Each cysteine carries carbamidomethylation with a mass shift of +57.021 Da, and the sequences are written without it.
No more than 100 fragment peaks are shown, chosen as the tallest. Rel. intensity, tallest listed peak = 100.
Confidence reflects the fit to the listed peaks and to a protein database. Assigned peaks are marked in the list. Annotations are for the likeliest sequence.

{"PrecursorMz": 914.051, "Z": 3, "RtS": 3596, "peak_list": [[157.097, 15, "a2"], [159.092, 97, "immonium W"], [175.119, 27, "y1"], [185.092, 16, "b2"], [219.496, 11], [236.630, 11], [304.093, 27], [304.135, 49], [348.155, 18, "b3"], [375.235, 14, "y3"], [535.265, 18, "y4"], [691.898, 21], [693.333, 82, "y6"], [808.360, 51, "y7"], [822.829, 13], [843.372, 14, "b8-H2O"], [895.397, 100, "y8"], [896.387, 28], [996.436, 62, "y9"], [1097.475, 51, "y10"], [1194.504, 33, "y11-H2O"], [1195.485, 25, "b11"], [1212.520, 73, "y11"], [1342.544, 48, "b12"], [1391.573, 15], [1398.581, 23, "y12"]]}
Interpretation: SPYGFHTASSCFWDTTSDGTCTVR
Posterior probability: 99%
Elemental formula: C117H166N32O41S2
Calculated mass: 2739.1330 Da

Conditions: The sample material stems from Bos taurus. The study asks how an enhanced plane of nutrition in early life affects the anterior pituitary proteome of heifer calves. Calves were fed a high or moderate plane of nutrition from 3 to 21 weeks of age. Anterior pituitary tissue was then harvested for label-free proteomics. Sample conditions: material: anterior pituitary; time: 21 weeks of age. The protease here was trypsin. Peptides were fragmented with HCD and the spectra were recorded on Q Exactive HF.